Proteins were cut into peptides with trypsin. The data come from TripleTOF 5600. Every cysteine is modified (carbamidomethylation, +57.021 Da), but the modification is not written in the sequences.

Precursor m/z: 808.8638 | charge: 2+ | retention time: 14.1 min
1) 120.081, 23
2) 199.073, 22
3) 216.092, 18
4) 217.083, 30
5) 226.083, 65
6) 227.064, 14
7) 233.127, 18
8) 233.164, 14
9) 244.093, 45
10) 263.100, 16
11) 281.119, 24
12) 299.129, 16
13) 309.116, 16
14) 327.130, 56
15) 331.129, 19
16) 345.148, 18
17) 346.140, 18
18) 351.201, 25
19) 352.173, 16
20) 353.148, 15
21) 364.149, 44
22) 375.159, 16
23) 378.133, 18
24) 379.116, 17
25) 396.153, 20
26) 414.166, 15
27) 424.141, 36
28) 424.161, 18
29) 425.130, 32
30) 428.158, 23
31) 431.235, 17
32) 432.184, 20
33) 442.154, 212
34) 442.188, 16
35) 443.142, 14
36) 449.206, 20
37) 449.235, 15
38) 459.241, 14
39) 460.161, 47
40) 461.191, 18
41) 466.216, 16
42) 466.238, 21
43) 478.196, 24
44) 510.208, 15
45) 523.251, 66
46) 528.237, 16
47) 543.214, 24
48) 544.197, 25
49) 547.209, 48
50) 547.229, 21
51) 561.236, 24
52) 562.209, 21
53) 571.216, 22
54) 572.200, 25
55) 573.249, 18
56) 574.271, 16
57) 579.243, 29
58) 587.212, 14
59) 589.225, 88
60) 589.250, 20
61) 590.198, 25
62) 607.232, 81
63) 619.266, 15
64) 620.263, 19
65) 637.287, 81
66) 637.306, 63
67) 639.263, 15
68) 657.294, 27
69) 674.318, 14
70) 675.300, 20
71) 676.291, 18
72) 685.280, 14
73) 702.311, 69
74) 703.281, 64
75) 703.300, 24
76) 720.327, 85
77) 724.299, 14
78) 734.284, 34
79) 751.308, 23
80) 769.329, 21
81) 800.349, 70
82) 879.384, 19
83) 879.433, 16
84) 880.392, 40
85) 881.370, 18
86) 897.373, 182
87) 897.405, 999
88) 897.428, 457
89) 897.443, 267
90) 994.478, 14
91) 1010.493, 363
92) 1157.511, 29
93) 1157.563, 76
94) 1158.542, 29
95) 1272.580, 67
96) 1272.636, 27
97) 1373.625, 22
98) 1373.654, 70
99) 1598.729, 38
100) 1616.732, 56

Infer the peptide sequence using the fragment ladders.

Neutral mass 1615.713 Da (precursor m/z 808.8638, 2+).

y ions: C-terminus first, starting mass water plus a proton (19.018):
y 351.201: +332.183 = an unassigned stretch
y 466.238: +115.037 = D
y 523.251: +57.013 = G
y 637.287: +114.036 = N
y 800.349: +163.062 = Y
y 897.405: +97.056 = P
y 1010.493: +113.088 = L/I
y 1157.563: +147.070 = F
y 1272.580: +115.017 = D
y 1373.625: +101.045 = T
Delta mass, final y ion to intact peptide (MH+): 243.10 = a gap, perhaps D + Q, or E + N, or G + W

b ladder, starting at 1.007 for a proton, read from the N-terminus:
b2 244.093: +243.086 = a gap, perhaps D + Q, or E + N, or G + W
b4 460.161: +216.068 = a gap, perhaps D + T, or E + S
b5 607.232: +147.071 = F
b6 720.327: +113.095 = L/I

Putting the steps together: {243.086}TDFLPYNGD{332.183}. This is not a full sequence. L stands for leucine or isoleucine, which have the same mass.

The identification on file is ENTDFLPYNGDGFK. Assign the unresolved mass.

243.086: EN, 243.086 by calculation
332.183: GFK, 332.185 by calculation
Its calculated mass is 1615.715 Da, and the precursor gives 1615.713.

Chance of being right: 0.99
Peak labels:
imm. F: 120.081
int. TD: 217.083
b2-H2O+: 226.083
b2-NH3+: 227.064
b2+: 244.093
int. DF: 263.100
b3-H2O+: 327.130
int. TDF-H2O: 346.140
y3+: 351.201
int. TDF: 364.149
int. PYNG: 432.184
b4-H2O+: 442.154
b4-NH3+: 443.142
y8++: 449.206
b4+: 460.161
y4+: 466.238
y5+: 523.251
int. PYNGD: 547.209
b5-H2O+: 589.225
b5-NH3+: 590.198
b5+: 607.232
y6-NH3+: 620.263
y6+: 637.287
b6-H2O+: 702.311
b6-NH3+: 703.300
b6+: 720.327
y7+: 800.349
y8-H2O+: 879.384
y8-NH3+: 880.392
y8+: 897.405
y9+: 1010.493
y10+: 1157.563
y11+: 1272.580
y12+: 1373.625